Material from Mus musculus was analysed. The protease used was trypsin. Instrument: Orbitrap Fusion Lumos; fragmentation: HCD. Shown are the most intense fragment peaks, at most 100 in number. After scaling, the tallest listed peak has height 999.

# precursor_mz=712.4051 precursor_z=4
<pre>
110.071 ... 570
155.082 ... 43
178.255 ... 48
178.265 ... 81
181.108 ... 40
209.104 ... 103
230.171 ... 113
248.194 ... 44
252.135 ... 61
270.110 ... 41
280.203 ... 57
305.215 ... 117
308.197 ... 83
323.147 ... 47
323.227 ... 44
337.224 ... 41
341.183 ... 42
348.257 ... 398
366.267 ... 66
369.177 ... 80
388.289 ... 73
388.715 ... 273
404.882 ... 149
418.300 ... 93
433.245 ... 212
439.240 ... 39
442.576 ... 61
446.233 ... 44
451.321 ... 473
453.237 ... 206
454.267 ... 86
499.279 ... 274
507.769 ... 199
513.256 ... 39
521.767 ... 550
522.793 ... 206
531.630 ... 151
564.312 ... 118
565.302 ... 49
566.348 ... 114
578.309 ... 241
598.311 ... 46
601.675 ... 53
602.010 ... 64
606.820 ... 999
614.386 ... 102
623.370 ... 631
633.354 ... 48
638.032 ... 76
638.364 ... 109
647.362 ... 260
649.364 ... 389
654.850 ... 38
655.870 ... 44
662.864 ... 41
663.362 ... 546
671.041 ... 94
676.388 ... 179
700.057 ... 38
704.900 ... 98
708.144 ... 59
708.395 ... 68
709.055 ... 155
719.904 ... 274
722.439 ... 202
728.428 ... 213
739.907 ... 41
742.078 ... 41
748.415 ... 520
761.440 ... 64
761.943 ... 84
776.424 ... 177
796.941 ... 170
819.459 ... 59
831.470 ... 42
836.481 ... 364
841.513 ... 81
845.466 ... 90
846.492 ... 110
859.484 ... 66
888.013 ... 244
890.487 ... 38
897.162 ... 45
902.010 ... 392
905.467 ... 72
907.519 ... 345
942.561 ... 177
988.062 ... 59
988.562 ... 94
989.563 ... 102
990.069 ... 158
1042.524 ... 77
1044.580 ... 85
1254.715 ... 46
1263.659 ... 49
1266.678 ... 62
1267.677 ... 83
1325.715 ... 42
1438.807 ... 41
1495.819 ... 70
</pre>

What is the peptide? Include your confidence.
(tmtpro)-RAEDEHLGILGPPIHANVGDK(tmtpro) - 90%

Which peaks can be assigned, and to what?
110.071 -> Imm-H; 155.082 -> internal GP; 181.108 -> internal HA-CO; 209.104 -> internal HA; 252.135 -> internal GPP; 305.215 -> whole tag; 308.197 -> internal PPI; 323.147 -> internal HAN; 388.715 -> b4++; 404.882 -> b8+++; 442.576 -> b9+++; 451.321 -> y1; 453.237 -> b5++; 454.267 -> y6++; 499.279 -> b11+++; 513.256 -> b6-NH3++; 521.767 -> b6++; 522.793 -> y7++; 531.630 -> b12+++; 566.348 -> y2; 578.309 -> b7++; 598.311 -> b8-NH3++; 601.675 -> b14+++; 602.010 -> b14+++ iso1; 606.820 -> b8++; 623.370 -> y3; 647.362 -> b15+++; 654.850 -> b9-NH3++; 663.362 -> b9++; 671.041 -> b16+++; 676.388 -> y10++; 704.900 -> y11++; 708.144 -> prec-NH3++++; 708.395 -> prec-NH3++++ iso1; 709.055 -> b17+++; 719.904 -> b10++; 722.439 -> y4; 739.907 -> b11-NH3++; 742.078 -> b18+++; 748.415 -> b11++; 761.440 -> y12++; 761.943 -> y12++ iso1; 776.424 -> b4; 796.941 -> b12++; 819.459 -> y5-NH3; 836.481 -> y5; 845.466 -> b13++; 846.492 -> y14++; 890.487 -> y6-NH3; 902.010 -> b14++; 905.467 -> b5; 907.519 -> y6; 1042.524 -> b6; 1044.580 -> y7; 1254.715 -> y9; 1325.715 -> b9; 1438.807 -> b10; 1495.819 -> b11

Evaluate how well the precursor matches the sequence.
The m/z calculates to 712.3997, so the error is +7.6 ppm.

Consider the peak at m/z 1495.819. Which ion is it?
That peak, m/z 1495.819, is b11: the first 11 residues (RAEDEHLGILG), charge 1+.

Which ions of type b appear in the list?
b4, b5, b6, b7, b8, b9, b10, b11, b12, b13, b14, b15, b16, b17 and b18.